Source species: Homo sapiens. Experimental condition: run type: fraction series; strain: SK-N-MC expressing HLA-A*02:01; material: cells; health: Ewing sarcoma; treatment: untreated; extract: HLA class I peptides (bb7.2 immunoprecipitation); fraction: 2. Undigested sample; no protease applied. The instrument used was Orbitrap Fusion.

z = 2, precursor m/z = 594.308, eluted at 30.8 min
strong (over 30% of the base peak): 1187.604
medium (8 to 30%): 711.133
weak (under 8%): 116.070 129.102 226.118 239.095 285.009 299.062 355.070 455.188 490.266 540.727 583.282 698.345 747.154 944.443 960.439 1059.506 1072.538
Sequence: KVFDPQNDKP, probability 90%
Modified residues: none
Elemental formula: C53H82N14O17
Calculated monoisotopic mass: 1186.5982 Da
Share of listed intensity explained: 74%
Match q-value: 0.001
Species: Homo sapiens
Order not fixed by the main ion series: F3-D4, P5-D8
Fragment annotation: 116.070 y1, 490.266 b4, 583.282 y5-H2O, 698.345 y6, 944.443 b8, 960.439 y8, 1059.506 y9, 1072.538 b9, 1187.604 p